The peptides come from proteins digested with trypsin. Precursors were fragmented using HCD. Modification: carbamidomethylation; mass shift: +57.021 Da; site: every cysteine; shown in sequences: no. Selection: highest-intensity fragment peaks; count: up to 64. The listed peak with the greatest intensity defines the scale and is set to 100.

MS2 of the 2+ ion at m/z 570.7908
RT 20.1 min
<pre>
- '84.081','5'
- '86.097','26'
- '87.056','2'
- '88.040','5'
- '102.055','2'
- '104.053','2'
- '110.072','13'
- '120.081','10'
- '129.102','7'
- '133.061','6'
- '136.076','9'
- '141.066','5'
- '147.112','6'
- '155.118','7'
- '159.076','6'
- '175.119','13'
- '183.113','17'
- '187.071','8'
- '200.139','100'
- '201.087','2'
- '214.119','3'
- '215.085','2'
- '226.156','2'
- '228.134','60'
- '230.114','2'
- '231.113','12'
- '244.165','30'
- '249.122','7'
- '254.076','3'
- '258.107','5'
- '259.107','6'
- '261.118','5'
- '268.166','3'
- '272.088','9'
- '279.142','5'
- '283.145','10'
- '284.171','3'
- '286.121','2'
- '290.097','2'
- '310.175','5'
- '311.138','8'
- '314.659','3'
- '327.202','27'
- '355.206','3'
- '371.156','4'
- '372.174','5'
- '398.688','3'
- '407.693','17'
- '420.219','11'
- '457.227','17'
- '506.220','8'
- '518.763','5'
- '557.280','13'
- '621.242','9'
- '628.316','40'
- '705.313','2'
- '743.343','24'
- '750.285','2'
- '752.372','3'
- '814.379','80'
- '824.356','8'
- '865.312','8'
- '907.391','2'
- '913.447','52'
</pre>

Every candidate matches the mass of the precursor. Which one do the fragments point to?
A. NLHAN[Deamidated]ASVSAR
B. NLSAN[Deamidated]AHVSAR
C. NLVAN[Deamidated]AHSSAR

C, which is NLVAN[Deamidated]AHSSAR. In terms of matched b and y ions, the counts are 4 for A, 4 for B and 14 for C.

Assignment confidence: 0.99
Annotated peaks: 200.139: a2, 814.379: y8, 228.134: b2, 913.447: y9, 628.316: y6, 327.202: b3, 86.097: immonium L/I, 743.343: y7, 407.693: y8^2, 457.227: y9^2, 175.119: y1, 110.072: immonium H, 557.280: y5, 420.219: y4, 187.071: int(AN[Deamidated]), 159.076: int(SA), 258.107: int(AN[Deamidated]A), 279.142: y5^2, 310.175: b3-NH3, 372.174: y7^2, 141.066: int(SA-H2O), 398.688: y8-H2O^2, 314.659: y6^2, 87.056: a1